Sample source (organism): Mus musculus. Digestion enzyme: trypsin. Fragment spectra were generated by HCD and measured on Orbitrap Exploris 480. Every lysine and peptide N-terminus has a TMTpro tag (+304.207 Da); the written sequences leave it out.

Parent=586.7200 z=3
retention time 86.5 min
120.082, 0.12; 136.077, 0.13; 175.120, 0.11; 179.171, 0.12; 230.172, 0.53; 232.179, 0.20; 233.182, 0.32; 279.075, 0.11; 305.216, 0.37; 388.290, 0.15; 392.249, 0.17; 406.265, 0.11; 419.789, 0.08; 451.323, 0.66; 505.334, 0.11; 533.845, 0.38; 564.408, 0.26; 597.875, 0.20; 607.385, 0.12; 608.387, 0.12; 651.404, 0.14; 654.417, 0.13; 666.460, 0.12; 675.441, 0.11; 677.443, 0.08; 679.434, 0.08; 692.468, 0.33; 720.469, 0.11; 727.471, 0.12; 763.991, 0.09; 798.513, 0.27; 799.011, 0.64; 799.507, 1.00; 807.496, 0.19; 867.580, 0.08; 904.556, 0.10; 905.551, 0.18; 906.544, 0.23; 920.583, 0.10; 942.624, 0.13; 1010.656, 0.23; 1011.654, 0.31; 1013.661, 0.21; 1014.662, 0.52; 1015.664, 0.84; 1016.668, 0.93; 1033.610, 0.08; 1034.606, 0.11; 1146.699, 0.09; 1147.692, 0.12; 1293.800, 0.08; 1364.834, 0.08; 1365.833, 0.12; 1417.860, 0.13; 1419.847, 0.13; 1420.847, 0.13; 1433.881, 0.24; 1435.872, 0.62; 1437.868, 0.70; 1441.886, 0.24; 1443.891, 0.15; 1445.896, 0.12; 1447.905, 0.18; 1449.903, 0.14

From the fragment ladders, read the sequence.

The precursor ion at m/z 586.7200 carries charge 3+, so its neutral mass is 1757.138 Da.

y ions: C-terminus first, starting mass water plus a proton (19.018):
y1 451.323: +432.305 = K(+304.21)
y2 564.408: +113.085 = L/I
y3 692.468: +128.060 = Q
y4 807.496: +115.028 = D
y5 920.583: +113.087 = L/I
Final y -> MH+: 837.56 = a gap (could be K(+304.21) + T, after taking off the terminal +304.21, in either order)

From these steps alone: {837.56}LDQLK. Leu and Ile weigh the same, so both are written L.

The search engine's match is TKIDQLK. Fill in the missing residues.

Gap 837.56 -> [+304.2071]-TK[+304.2071] (837.557)
Total: 1757.123 Da calculated, 1757.138 Da from the precursor.

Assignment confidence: confident, 99%
Labelled peaks: y1+ (451.323), y2+ (564.408), y3+ (692.468), y4+ (807.496), y5+ (920.583), b1+ (406.265), b2++ (419.789), b4++ (533.845), b5++ (597.875), b6++ (654.417), y3-NH3+ (675.441), cleaved tag (305.216)